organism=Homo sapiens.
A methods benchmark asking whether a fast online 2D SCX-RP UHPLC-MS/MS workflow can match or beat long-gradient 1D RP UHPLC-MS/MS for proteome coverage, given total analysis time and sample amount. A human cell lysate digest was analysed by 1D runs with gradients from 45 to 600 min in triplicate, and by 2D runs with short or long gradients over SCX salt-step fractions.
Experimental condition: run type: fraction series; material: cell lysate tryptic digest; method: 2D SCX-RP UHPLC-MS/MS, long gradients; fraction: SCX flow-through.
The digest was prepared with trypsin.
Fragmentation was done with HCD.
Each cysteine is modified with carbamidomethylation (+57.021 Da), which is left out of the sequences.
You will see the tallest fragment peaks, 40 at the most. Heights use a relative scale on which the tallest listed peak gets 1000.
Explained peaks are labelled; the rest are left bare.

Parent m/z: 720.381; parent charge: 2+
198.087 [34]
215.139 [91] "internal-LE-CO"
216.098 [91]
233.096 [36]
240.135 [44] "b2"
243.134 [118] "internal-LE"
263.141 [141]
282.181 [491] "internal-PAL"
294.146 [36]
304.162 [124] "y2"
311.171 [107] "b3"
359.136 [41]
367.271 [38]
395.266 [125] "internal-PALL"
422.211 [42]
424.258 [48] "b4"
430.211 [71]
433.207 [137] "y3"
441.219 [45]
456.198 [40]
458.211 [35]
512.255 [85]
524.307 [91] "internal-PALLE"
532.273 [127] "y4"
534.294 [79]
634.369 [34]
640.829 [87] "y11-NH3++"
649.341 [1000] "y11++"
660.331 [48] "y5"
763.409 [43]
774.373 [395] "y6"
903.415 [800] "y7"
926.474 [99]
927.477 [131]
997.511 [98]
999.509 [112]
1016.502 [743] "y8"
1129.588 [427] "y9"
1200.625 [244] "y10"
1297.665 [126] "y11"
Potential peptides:
* [Carbamyl]-VPALLENQVEER, probability 99%
Formula: C61H102N18O22; Bond coverage: 10 of 11; Protein: Serine/threonine-protein kinase RIO1 (RIOK1, Q9BRS2); Taxon: Homo sapiens; Order not shown by the fragments: E11-R12